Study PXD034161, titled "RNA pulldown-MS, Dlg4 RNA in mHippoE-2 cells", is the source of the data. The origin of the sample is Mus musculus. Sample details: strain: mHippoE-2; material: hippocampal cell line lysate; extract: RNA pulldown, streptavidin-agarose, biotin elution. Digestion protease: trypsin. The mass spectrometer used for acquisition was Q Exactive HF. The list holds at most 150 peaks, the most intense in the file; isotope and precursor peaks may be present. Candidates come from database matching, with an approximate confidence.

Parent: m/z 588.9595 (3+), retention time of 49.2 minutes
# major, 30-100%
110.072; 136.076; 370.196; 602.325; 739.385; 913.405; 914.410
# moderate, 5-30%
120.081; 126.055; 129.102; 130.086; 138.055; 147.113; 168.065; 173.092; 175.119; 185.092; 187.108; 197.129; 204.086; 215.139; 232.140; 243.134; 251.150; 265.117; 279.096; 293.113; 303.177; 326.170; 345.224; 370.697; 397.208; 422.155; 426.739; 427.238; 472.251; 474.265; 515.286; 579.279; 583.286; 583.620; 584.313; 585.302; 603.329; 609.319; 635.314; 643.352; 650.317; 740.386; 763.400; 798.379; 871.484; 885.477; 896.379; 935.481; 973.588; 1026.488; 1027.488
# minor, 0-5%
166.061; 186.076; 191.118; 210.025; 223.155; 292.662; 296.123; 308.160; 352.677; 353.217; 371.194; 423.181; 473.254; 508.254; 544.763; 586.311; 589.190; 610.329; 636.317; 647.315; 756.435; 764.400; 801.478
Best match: RLSDYYDIHQEIGR
ID confidence: 99%
Also possible: none found
Elemental formula: C77H117N23O25 | Theoretical neutral mass: 1763.8591 Da | Mass error: -1.4 ppm | Bond coverage: 10 of 13 | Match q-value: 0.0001 | Order not fixed by the main ion series: R1-D4
Fragment matches: 110.072 imm. H, 136.076 imm. Y, 175.119 y1+, 215.139 internal EI-CO, 223.155 internal IH-CO, 232.140 y2+, 243.134 internal EI, 251.150 internal IH, 279.096 internal DY, 292.662 y5-H2O++, 345.224 y3+, 370.196 y6++, 370.697 y6++ isotope, 371.194 internal QEI, 426.739 y7++, 427.238 y7++ isotope, 472.251 b4+, 473.254 b4+ isotope, 474.265 y4+, 508.254 internal IHQE, 583.286 precursor-NH3+++, 583.620 precursor-NH3+++ isotope, 584.313 y5-H2O+, 585.302 y5-NH3+, 602.325 y5+, 603.329 y5+ isotope, 635.314 b5+, 636.317 b5+ isotope, 647.315 y10++, 739.385 y6+, 740.386 y6+ isotope, 798.379 b6+, 896.379 b7-NH3+, 913.405 b7+, 914.410 b7+ isotope, 1026.488 b8+, 1027.488 b8+ isotope